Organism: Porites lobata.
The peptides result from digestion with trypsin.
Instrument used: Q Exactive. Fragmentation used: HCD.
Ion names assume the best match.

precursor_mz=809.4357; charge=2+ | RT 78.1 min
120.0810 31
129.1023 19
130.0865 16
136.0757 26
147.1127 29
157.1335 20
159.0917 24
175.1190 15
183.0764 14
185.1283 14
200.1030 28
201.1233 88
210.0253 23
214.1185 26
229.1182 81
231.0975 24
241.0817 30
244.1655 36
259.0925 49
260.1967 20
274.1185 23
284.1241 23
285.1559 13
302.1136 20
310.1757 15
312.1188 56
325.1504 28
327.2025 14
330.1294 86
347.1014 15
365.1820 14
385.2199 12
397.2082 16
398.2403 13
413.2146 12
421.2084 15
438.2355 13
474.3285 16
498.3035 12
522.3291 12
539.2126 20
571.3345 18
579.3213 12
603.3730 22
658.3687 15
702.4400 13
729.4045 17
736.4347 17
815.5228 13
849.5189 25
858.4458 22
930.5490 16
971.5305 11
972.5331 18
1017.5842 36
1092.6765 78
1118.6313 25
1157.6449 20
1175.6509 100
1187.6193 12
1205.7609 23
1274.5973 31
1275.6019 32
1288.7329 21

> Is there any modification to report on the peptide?
The answer is no.

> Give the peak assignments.
y1: 147.1127
y2: 260.1967
y4: 474.3285
y5: 603.3730
y6: 702.4400
y7: 815.5228
y8: 930.5490
y9: 1017.5842
y10: 1118.6313
y11: 1175.6509
y12: 1288.7329
b2: 259.0925
b3: 330.1294
y1-H2O: 129.1023
y1-NH3: 130.0865
y11-H2O: 1157.6449
y11-H2O(2+): 579.3213
b2-H2O: 241.0817
b3-H2O: 312.1188
a2: 231.0975

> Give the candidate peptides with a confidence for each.
EEALGTSDLVETILK
Estimated confidence: 0.99

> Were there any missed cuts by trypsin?
Missed sites: 0.

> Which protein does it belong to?
Insulin-degrading enzyme (PLOB_00030460, A0ABN8NVW9), residues 693 to 707.

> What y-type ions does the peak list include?
y1, y2, y4, y5, y6, y7, y8, y9, y10, y11 and y12.